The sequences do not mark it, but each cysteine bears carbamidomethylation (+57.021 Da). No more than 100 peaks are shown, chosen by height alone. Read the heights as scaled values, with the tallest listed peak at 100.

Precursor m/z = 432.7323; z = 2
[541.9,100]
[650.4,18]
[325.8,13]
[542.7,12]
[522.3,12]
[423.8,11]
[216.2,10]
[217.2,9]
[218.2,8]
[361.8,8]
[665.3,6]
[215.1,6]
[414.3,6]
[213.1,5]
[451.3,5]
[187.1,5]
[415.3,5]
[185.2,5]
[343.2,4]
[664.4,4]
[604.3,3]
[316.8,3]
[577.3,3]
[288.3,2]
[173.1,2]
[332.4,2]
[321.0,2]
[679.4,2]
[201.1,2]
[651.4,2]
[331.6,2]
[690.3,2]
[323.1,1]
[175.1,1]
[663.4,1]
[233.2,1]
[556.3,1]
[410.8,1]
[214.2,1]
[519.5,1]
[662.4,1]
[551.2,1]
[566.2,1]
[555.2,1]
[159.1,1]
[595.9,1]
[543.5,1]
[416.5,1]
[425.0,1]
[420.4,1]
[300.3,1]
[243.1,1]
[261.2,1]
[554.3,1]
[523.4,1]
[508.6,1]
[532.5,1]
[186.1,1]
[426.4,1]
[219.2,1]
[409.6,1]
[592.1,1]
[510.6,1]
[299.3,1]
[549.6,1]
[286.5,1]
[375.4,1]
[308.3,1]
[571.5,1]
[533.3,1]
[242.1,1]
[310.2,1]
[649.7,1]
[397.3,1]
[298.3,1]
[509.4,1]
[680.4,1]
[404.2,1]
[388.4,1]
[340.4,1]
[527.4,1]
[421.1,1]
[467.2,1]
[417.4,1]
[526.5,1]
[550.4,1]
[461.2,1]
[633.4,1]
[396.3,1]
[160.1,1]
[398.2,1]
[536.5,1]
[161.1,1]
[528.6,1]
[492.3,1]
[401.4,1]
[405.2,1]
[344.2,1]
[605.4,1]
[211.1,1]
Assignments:
288.3 → y2
451.3 → y3
522.3 → y4
650.4 → y5
325.8 → y5^2
215.1 → b2
343.2 → b3
414.3 → b4
577.3 → b5
187.1 → a2
423.8 → p-H2O^2
523.4 → y4 isotope
651.4 → y5 isotope
Call: DVQAYLR, 98%
Modifications: none
Measured neutral mass: 863.450 Da

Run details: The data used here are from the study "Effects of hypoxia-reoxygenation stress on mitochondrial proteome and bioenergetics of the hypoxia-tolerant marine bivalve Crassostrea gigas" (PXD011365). The material is from Magallana gigas. Enzyme used for proteolysis: trypsin. Fragments were measured at unit resolution, so match them within 0.5 m/z.